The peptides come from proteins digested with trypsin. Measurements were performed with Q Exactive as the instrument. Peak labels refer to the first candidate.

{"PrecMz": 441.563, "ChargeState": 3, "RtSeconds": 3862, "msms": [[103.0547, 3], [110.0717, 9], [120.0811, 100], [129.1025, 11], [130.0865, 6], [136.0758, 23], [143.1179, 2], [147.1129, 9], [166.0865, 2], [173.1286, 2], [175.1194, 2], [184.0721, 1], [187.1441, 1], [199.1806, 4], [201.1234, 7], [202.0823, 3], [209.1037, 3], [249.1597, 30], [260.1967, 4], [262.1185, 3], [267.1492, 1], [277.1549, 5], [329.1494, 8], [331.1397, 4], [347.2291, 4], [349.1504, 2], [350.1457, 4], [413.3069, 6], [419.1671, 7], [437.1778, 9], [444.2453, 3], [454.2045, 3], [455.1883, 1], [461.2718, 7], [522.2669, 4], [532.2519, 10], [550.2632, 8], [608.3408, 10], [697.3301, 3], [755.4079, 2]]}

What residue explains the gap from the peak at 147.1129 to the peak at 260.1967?
Peak-to-peak difference 113.0838; matches leucine or isoleucine (L/I), residue mass 113.0841.

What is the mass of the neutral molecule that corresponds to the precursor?
1321.667 Da; that is (m/z − 1.00728) times 3.

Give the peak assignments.
110.0717 imm(H) | 120.0811 imm(F) | 129.1025 y1-18 | 130.0865 y1-17 | 147.1129 y1 | 173.1286 int(SI-28) | 184.0721 int(NS-18) | 201.1234 int(SI) | 202.0823 int(NS) | 260.1967 y2 | 262.1185 int(FN) | 331.1397 int(FNS-18) | 347.2291 y3 | 349.1504 int(FNS) | 350.1457 b3-18 | 437.1778 b4-18 | 444.2453 y4-17 | 455.1883 b4 | 461.2718 y4 | 550.2632 b5-18 | 608.3408 y5 | 697.3301 b6-18 | 755.4079 y6

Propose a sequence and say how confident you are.
ETHSIFFNSLK [high]

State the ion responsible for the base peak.
What appears at m/z 120.0811 is imm(F), namely the immonium ion of phenylalanine.

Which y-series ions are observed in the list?
y1, y2, y3, y4, y5 and y6.